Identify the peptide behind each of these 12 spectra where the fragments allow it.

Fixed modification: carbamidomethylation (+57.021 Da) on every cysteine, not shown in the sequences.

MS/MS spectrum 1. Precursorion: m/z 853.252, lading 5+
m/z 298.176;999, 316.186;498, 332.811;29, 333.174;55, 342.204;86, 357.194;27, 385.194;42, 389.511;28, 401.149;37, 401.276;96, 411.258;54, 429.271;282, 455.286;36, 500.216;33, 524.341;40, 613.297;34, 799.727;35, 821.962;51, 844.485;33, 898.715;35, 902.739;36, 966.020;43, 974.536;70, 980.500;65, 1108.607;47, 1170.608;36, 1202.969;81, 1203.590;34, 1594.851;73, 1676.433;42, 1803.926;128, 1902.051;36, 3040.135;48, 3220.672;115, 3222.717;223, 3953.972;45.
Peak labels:
- 844.49: y(7)
- 974.54: y(18) 2+
- 316.19: b(3) +TTI
- 429.27: b(4) +I
- 966.02: y(18)-NH3 2+
- 298.18: b(3)-H2O
- 411.26: b(4)-H2O
- 524.34: b(5)-H2O
- 1803.93: b(17)-H2O
- 980.50: b(19)-H2O 2+
- 401.28: a(4)
- 342.20: ILD internal
- 385.19: PGMV internal
- 401.15: DPGM internal
- 455.29: IILD internal
Peptide matches: {"TTIILDPGMVGLLCHEAVGHTVEADFVLSGSVVKDRLGQK": "tentative, 60%", "none of these": "tentative, 40%"}

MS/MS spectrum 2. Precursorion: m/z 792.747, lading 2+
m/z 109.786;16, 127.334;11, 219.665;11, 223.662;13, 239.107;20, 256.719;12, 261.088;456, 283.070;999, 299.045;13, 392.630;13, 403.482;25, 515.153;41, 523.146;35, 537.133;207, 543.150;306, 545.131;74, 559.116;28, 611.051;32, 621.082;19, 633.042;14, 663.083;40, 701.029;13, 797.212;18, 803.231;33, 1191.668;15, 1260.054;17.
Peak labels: no assignments
Peptide matches: unknown

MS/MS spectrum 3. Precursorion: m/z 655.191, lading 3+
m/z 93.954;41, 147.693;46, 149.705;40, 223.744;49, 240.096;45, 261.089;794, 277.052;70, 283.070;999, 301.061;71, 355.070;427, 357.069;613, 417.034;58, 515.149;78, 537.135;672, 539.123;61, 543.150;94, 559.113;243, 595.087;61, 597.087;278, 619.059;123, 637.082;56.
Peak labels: no assignments
Peptide matches: no confident match

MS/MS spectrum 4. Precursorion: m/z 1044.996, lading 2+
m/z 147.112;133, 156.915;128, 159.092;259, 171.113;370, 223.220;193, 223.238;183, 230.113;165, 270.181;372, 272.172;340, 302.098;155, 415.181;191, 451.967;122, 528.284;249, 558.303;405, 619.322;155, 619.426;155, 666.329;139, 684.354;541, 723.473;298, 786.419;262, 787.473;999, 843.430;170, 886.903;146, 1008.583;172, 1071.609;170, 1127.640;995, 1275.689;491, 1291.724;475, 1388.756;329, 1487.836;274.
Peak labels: no assignments
Peptide matches: unassigned

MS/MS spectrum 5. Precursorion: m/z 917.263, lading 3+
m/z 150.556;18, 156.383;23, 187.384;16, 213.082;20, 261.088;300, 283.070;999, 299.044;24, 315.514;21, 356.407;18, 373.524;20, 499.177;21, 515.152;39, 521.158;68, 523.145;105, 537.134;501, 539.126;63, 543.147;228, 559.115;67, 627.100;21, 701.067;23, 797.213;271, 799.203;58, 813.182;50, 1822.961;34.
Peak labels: no assignments
Peptide matches: unidentified

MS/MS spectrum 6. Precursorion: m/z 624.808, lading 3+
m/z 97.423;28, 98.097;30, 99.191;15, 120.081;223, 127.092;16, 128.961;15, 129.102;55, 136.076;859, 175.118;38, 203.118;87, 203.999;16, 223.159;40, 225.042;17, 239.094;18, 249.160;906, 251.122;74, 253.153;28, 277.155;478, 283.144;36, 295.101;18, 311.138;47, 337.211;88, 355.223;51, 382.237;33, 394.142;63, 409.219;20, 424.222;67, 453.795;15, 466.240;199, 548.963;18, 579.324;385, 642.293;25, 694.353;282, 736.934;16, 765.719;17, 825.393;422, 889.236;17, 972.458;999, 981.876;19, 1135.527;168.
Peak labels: no assignments
Peptide matches: no confident match

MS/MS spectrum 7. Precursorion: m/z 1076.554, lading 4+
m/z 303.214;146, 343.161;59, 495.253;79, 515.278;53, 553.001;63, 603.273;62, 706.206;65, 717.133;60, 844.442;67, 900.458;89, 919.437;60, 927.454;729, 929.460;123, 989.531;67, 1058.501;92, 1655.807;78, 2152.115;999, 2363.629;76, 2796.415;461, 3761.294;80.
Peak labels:
- 927.45: y(8)
- 1058.50: y(9) +M
- 2796.42: y(24)
- 900.46: b(10)
- 343.16: NVE internal
- 495.25: PPSNV internal
Peptide matches: {"AFAGPASLQGPPSNVLPMLNVEVDKDGKIWIMPPTWSPDK": "tentative, 60%", "none of these": "tentative, 40%"}

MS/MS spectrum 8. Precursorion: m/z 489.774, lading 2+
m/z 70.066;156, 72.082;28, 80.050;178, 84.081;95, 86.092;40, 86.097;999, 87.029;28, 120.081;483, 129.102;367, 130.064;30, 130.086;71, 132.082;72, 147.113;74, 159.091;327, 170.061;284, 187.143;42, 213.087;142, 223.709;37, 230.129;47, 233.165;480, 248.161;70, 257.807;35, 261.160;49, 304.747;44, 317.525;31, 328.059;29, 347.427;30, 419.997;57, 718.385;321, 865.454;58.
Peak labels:
- 147.11: y(1) +K
- 718.39: y(6)
- 865.45: y(7) +F
- 261.16: b(2) +LF
- 129.10: y(1)-H2O
- 130.09: y(1)-NH3
- 233.17: a(2)
- 84.08: immonium K-NH3
- 86.10: immonium L/I
- 120.08: immonium F
- 159.09: immonium W
Peptide matches: {"LFGWKAEK": "tentative, 45%", "none of these": "tentative, 55%"}

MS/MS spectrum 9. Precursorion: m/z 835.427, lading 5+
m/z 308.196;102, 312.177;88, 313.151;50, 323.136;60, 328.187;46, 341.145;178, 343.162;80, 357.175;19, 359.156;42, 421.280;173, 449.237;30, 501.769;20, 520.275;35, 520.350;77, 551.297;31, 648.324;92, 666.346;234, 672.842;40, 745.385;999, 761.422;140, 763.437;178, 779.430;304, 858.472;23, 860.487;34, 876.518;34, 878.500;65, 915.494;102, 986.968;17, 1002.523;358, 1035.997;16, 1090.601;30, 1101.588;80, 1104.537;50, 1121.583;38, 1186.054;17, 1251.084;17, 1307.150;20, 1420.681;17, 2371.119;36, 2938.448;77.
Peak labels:
- 312.18: y(2) +HR
- 449.24: y(3) +H
- 520.28: y(4) +A
- 648.32: y(5) +Q
- 745.39: y(6) +P
- 858.47: y(7) +I
- 915.49: y(8) +G
- 1002.52: y(9) +S
- 501.77: y(9) 2+
- 1101.59: y(10) +V
- 551.30: y(10) 2+
- 672.84: y(12) 2+ +NE
- 1036.00: y(18) 2+
- 1104.54: y(19) 2+ +H
- 2371.12: y(20) +Y
- 1186.05: y(20) 2+
- 1420.68: y(24) 2+
- 359.16: b(4)
- 666.35: b(7) +PPL
- 779.43: b(8) +I
- 878.50: b(9) +V
- 1121.58: b(11) +QD
- 341.15: b(4)-H2O
- 761.42: b(8)-H2O
- 860.49: b(9)-H2O
- 308.20: PPL internal
- 328.19: DLV internal
- 343.16: VQD internal
- 357.18: QDL internal
- 421.28: PPLI internal
- 520.35: PPLIV internal
Peptide matches: {"EAGTPPLIVQDLVDLLQYHVTTYFDNEVSGIPQAHHR": "firm, 99%"}

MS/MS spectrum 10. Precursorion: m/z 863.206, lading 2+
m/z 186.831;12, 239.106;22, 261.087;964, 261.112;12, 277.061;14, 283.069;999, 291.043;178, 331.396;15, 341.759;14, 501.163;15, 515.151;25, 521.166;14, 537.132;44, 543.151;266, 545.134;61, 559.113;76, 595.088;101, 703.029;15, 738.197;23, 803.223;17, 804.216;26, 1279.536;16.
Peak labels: no assignments
Peptide matches: not identified

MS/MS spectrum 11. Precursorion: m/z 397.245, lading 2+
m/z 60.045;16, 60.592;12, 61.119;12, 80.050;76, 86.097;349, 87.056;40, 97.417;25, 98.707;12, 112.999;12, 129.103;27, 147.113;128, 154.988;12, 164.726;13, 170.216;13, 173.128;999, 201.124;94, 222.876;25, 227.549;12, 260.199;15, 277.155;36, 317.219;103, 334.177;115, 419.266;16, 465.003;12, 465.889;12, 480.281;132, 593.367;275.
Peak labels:
- 147.11: y(1) +K
- 260.20: y(2) +I
- 317.22: y(3) +G
- 480.28: y(4) +Y
- 593.37: y(5) +I
- 201.12: b(2) +SI
- 129.10: y(1)-H2O
- 60.05: a(1)
- 173.13: a(2)
- 277.16: IY internal
- 334.18: IYG internal
- 86.10: immonium L/I
Peptide matches: {"SIIYGIK": "good, 85%", "none of these": "speculative, 15%"}

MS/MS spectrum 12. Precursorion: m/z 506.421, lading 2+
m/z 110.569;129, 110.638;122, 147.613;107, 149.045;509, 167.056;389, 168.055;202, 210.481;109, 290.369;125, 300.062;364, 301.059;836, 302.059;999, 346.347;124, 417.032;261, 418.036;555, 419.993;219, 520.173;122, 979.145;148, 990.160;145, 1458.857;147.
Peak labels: no assignments
Peptide matches: none found

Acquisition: The origin of the sample is Nitrososphaera viennensis EN76. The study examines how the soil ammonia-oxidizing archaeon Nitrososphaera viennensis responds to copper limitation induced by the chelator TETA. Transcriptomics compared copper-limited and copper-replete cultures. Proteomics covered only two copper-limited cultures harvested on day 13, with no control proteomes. Digest: trypsin. Mass spectrometer used: Q Exactive Plus. The peak lists were processed by MaxQuant, which moves fragments of known charge to their 1+ m/z.